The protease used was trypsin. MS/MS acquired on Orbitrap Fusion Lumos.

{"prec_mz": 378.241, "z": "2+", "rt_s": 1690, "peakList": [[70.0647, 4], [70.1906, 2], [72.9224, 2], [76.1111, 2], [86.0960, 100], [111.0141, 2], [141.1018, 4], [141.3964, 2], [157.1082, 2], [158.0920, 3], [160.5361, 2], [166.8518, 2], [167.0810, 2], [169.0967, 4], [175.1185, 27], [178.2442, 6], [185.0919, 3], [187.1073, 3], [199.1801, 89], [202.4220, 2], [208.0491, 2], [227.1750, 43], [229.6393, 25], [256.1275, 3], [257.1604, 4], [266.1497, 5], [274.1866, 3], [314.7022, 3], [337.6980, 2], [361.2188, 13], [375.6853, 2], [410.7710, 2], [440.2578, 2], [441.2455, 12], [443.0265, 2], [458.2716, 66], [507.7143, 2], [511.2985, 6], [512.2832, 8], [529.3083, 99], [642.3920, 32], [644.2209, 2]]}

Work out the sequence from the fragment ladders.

A neutral mass of 754.467 Da follows from the precursor at m/z 378.241 with charge 2+.

The y series is read from the C-terminus and starts from water plus a proton (19.018):
y1 175.1185: +156.1007 = R
y2 274.1866: +99.0681 = V
y3 361.2188: +87.0322 = S
y4 458.2716: +97.0528 = P
y5 529.3083: +71.0367 = A
y6 642.3920: +113.0837 = L/I
Step from the final y ion to the whole peptide (MH+): 113.08 = L/I

The peptide matched here is LLAPSVR; its mass is calculated as 754.470 Da. The mass differences alone cannot distinguish L from I.

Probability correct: 99%
Ions assigned:
Imm-P	70.0647
Imm-L/I	86.0960
internal-AP-28	141.1018
y1-18	157.1082
y1-17	158.0920
internal-PS-18	167.0810
internal-AP	169.0967
y1	175.1185
internal-PS	185.0919
internal-SV	187.1073
a2	199.1801
b2	227.1750
y4(2+)	229.6393
internal-APS	256.1275
y2-17	257.1604
y2	274.1866
y3	361.2188
y4-18	440.2578
y4-17	441.2455
y4	458.2716
y5-18	511.2985
y5-17	512.2832
y5	529.3083
y6	642.3920